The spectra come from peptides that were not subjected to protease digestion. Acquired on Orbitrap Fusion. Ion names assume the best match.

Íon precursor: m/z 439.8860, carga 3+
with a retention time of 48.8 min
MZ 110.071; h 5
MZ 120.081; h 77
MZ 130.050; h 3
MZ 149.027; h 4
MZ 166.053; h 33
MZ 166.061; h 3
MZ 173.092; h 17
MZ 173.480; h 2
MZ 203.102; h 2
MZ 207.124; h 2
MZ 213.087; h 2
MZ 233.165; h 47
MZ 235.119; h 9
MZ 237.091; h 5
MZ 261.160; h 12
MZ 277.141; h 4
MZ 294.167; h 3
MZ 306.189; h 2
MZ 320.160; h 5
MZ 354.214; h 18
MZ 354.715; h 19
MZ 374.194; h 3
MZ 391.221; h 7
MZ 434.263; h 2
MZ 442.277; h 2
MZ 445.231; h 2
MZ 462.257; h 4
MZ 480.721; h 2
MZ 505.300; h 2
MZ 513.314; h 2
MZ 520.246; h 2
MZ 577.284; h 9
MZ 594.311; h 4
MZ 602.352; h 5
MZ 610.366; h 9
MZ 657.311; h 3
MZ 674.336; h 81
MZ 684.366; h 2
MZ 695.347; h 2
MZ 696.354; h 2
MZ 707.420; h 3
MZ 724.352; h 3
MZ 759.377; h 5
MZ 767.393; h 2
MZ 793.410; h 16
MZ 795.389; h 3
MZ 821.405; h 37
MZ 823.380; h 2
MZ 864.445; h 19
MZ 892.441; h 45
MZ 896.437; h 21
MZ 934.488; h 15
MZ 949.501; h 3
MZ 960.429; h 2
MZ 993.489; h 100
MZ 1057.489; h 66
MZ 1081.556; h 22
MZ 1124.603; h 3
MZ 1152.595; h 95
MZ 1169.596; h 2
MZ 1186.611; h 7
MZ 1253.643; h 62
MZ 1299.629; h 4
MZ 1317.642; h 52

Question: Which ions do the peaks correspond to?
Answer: y(1) +M(ox) = 166.05, y(2) +A = 237.09, y(7) = 823.38, y(8) +H = 960.43, y(8)++ = 480.72, y(9) +P = 1057.49, b(2) +FL = 261.16, b(8) = 934.49, b(9) +F = 1081.56, b(10) +A = 1152.60, y(2)-CH4SO = 173.09, y(3)-CH4SO = 320.16, y(7)-CH4SO = 759.38, y(8)-CH4SO = 896.44, y(9)-CH4SO = 993.49, y(9)-H2O++ = 520.25, a(2) = 233.17, a(10) = 1124.60, parent = 1317.64, int(PHR) = 391.22, int(PHRA) = 462.26, int(PHRAPD) = 674.34, H immonium = 110.07, F immonium = 120.08

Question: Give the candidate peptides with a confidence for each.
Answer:
1) FLPHRAPDFAM(ox) [high]

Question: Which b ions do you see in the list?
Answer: b2, b8, b9 and b10.

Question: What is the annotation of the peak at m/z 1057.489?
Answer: Peak m/z 1057.489 -> y(9): the last 9 residues (PHRAPDFAM), charge 1+.

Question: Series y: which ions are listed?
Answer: y1, y2, y7, y8 and y9.

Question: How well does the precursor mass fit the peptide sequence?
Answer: The calculated value is m/z 439.8851, and the resulting error is +2.0 ppm.